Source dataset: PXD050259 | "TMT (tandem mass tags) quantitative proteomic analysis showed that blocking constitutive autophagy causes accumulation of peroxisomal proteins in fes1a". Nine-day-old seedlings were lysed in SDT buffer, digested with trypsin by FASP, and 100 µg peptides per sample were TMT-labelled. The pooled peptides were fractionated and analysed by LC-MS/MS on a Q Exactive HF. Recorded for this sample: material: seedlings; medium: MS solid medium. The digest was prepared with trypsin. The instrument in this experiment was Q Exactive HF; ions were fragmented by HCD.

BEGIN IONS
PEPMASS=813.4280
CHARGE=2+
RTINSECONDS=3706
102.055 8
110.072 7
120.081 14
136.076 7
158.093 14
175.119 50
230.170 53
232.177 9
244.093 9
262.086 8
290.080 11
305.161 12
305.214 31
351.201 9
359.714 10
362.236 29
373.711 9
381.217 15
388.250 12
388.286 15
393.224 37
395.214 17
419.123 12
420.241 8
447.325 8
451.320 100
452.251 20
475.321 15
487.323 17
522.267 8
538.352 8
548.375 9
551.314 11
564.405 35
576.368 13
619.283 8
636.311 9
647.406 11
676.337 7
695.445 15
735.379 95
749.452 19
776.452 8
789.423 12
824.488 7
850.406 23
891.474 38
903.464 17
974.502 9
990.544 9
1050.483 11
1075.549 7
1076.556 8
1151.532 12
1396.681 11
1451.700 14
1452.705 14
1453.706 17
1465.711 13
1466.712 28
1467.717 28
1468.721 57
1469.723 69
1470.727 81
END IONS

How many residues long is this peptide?
A total of 12 residues.

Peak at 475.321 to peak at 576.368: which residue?
Gap: 101.047 | Match: threonine (T) | Residue mass: 101.048

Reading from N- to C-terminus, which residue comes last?
That is arginine (R).

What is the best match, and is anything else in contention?
[TMTpro]-GLTAEDVNEAFR (confidence 99%)

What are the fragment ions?
mz,ion
175.119,y(1)
393.224,y(3)
522.267,y(4)
636.311,y(5)
735.379,y(6)
850.406,y(7)
1050.483,y(9)
1151.532,y(10)
362.236,b(1)
475.321,b(2)
576.368,b(3)
647.406,b(4)
776.452,b(5)
891.474,b(6)
990.544,b(7)
158.093,y(1)-NH3
305.161,y(2)-NH3
619.283,y(5)-NH3
447.325,a(2)
548.375,a(3)
102.055,immonium E
120.081,immonium F
305.214,whole tag

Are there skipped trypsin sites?
No.

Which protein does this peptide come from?
Glyceraldehyde-3-phosphate dehydrogenase GAPB, chloroplastic (GAPB, P25857), residues 335 to 346 (other genes whose proteins hold it: 2).

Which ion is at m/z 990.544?
The signal at m/z 990.544 is annotated b(7): the first 7 residues (GLTAEDV), charge 1+.

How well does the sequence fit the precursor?
+2.0 ppm, based on a calculated m/z of 813.4263.